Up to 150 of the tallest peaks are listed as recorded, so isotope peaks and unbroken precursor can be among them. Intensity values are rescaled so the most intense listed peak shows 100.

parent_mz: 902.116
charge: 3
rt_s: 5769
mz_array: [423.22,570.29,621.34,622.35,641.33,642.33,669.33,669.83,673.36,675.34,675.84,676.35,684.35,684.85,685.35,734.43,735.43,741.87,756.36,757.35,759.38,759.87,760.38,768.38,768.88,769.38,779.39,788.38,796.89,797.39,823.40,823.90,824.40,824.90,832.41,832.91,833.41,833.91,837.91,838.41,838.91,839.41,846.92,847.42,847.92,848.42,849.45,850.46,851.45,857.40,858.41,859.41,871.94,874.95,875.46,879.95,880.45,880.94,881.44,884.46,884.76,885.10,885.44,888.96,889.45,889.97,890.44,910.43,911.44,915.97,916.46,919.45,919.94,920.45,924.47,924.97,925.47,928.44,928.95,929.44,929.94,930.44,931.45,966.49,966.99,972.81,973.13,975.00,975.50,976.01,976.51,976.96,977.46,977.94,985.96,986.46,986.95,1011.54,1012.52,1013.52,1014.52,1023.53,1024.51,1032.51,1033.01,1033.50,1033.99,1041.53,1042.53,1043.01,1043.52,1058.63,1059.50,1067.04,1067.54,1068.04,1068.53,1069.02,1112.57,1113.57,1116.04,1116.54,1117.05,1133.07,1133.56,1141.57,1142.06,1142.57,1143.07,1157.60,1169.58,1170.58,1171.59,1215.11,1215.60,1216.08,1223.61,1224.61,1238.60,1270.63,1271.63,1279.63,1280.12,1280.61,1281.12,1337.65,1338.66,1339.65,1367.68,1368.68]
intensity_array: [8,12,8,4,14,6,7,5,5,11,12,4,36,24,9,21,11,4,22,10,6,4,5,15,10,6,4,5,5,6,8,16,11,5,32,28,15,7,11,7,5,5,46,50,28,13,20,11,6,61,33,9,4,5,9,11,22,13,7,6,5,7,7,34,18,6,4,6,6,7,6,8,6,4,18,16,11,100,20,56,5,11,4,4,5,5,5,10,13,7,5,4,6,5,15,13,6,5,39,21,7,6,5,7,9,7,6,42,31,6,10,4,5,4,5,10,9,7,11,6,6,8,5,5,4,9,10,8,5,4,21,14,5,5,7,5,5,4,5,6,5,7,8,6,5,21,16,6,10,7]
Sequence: TKIMFLN(+0.98)YPNNPTGALATDAFFEK (confidence 99%)
Calculated monoisotopic mass: 2703.3254 Da | Cleavages seen: 19 of 23 | Order not fixed by the main ion series: T1-M4, P9-N10
Annotated peaks:
| m/z | ion |
|---|---|
| 423.22 | y3 |
| 570.29 | y4 |
| 641.33 | y5 |
| 756.36 | y6 |
| 857.40 | y7 |
| 928.44 | y8 |
| 1041.53 | y9 |
| 1112.57 | y10 |
| 1169.58 | y11 |
| 1270.63 | y12 |
| 1367.68 | y13 |
| 684.35 | y13++ |
| 846.92 | y16++ |
| 985.96 | y18++ |
| 1116.04 | y20++ |
| 621.34 | b5 |
| 734.43 | b6 |
| 849.45 | b7 |
| 1012.52 | b8 |
| 1223.61 | b10 |
| 1337.65 | b11 |
| 669.33 | b11++ |
| 768.38 | b13++ |
| 796.89 | b14++ |
| 832.41 | b15++ |
| 888.96 | b16++ |
| 924.47 | b17++ |
| 975.00 | b18++ |
| 1032.51 | b19++ |
| 1068.04 | b20++ |
| 1141.57 | b21++ |
| 1215.11 | b22++ |
| 1279.63 | b23++ |
| 910.43 | y8-H2O |
| 1024.51 | y9-NH3 |
| 675.34 | y13-H2O++ |
| 675.84 | y13-NH3++ |
| 837.91 | y16-H2O++ |
| 919.45 | y17-H2O++ |
| 976.96 | y18-H2O++ |
| 1033.50 | y19-H2O++ |
| 759.38 | b13-H2O++ |
| 788.38 | b14-NH3++ |
| 823.40 | b15-H2O++ |
| 823.90 | b15-NH3++ |
| 879.95 | b16-H2O++ |
| 880.45 | b16-NH3++ |
| 915.97 | b17-NH3++ |
| 966.49 | b18-NH3++ |
| 1059.50 | b20-NH3++ |
| 622.35 | b5 isotope |
| 642.33 | y5 isotope |
| 669.83 | b11++ isotope |
| 676.35 | y13-NH3++ isotope |
| 684.85 | y13++ isotope |
| 685.35 | y13++ 2nd isotope |
| 735.43 | b6 isotope |
| 757.35 | y6 isotope |
| 759.87 | b13-H2O++ isotope |
| 760.38 | b13-H2O++ 2nd isotope |
| 768.88 | b13++ isotope |
| 769.38 | b13++ 2nd isotope |
| 797.39 | b14++ isotope |
| 824.40 | b15-NH3++ isotope |
| 824.90 | b15-NH3++ 2nd isotope |
| 832.91 | b15++ isotope |
| 833.41 | b15++ 2nd isotope |
| 833.91 | b15++ 3rd isotope |
| 838.41 | y16-H2O++ isotope |
| 838.91 | y16-H2O++ 2nd isotope |
| 839.41 | y16-H2O++ 3rd isotope |
| 847.42 | y16++ isotope |
| 847.92 | y16++ 2nd isotope |
| 848.42 | y16++ 3rd isotope |
| 850.46 | b7 isotope |
| 858.41 | y7 isotope |
| 859.41 | y7 2nd isotope |
| 880.94 | b16-NH3++ isotope |
| 881.44 | b16-NH3++ 2nd isotope |
| 889.45 | b16++ isotope |
| 924.97 | b17++ isotope |
| 925.47 | b17++ 2nd isotope |
| 929.44 | y8 isotope |
| 930.44 | y8 2nd isotope |
| 931.45 | y8 3rd isotope |
| 966.99 | b18-NH3++ isotope |
| 975.50 | b18++ isotope |
| 976.01 | b18++ 2nd isotope |
| 976.51 | b18++ 3rd isotope |
| 977.46 | y18-H2O++ isotope |
| 986.46 | y18++ isotope |
| 986.95 | y18++ 2nd isotope |
| 1013.52 | b8 isotope |
| 1014.52 | b8 2nd isotope |
| 1033.01 | b19++ isotope |
| 1042.53 | y9 isotope |
| 1113.57 | y10 isotope |
| 1116.54 | y20++ isotope |
| 1117.05 | y20++ 2nd isotope |
| 1142.06 | b21++ isotope |
| 1142.57 | b21++ 2nd isotope |
| 1143.07 | b21++ 3rd isotope |
| 1170.58 | y11 isotope |
| 1171.59 | y11 2nd isotope |
| 1215.60 | b22++ isotope |
| 1224.61 | b10 isotope |
| 1271.63 | y12 isotope |
| 1338.66 | b11 isotope |
| 1339.65 | b11 2nd isotope |
| 1368.68 | y13 isotope |

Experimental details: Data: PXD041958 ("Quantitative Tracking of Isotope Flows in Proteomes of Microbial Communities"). The sample: organism: acid mine drainage microbial community; material: biofilm; time: time point 0; setting: laboratory bioreactor, 40 °C, aerobic. Enzymatic digestion was performed using trypsin. Note that the data were acquired on LTQ Orbitrap Velos with CID fragmentation.